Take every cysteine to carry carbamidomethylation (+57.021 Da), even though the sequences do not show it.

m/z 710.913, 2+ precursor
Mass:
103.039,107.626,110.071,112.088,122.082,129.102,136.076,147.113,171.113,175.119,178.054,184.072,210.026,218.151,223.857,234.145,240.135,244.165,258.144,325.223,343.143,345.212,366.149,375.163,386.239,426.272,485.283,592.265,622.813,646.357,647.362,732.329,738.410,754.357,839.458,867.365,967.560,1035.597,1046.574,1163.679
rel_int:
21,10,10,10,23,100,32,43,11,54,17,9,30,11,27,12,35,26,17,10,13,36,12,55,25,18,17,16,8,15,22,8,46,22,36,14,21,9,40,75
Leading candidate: KEPVKTPSPAPAAK, 99%
PTMs: none; Elemental formula: C64H109N17O19; Matched intensity: 44%; Bond coverage: 7 of 13; Neutral mass: 1419.811 Da; Order not shown by the fragments: K1-E2, P3-V4, P7-A10, P11-A12
Annotated peaks: 147.113 is y1+ | 218.151 is y2+ | 386.239 is y4+ | 738.410 is y8+ | 839.458 is y9+ | 967.560 is y10+ | 1163.679 is y12+ | 258.144 is b2+ | 1035.597 is b10+ | 129.102 is y1-H2O+ | 240.135 is b2-H2O+ | 325.223 is int PVK | 426.272 is int PVKT

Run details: Species listed for the study: Chlamydomonas reinhardtii and Saccharomyces cerevisiae. Sample conditions: material: cell lysate; medium: full medium with 2% glucose; extract: GFP-Trap co-immunoprecipitation, on-bead tryptic digest. Digested with trypsin. Note that the instrument was Q Exactive HF. Charge deconvolution was applied to those fragments whose charge was readable.